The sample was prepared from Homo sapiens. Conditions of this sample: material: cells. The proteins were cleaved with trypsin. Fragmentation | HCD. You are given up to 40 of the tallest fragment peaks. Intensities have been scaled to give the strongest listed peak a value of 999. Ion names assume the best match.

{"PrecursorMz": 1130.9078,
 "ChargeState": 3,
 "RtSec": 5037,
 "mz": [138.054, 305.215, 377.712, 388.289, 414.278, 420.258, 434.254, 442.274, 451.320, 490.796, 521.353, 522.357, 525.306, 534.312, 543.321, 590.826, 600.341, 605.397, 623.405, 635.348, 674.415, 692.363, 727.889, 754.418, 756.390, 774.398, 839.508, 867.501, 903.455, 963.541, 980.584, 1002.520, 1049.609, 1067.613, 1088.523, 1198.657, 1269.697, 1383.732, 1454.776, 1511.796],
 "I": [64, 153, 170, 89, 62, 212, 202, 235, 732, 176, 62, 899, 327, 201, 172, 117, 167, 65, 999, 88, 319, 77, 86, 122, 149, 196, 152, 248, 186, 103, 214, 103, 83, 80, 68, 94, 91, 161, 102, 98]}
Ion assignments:
305.215 → cleaved tag
377.712 → b5(2+)
414.278 → a1
434.254 → b6(2+)
442.274 → b1
451.320 → y1
490.796 → b7(2+)
522.357 → y2
525.306 → b2-18
534.312 → b8(2+)
543.321 → b2
590.826 → b9-18(2+)
600.341 → b3
605.397 → y3-18
623.405 → y3
635.348 → b10(2+)
727.889 → b12(2+)
754.418 → b5
756.390 → y4-18
774.398 → y4
839.508 → a6
867.501 → b6
980.584 → b7
1049.609 → b8-18
1067.613 → b8
1088.523 → y18-17(2+)
1198.657 → b9
1269.697 → b10
1383.732 → b11
1454.776 → b12
1511.796 → b13
Possible peptides:
1. (+304.21)-HTGPGILSMANAGPNTNGSQFFIC(+47.98)TAK(+304.21) | 0.85
Theoretical neutral mass: 3389.6993 Da
Precursor mass error: +0.7 ppm
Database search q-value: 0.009
Neutral mass: 3389.702 Da
Order taken from the database: P4-G5, P14-I23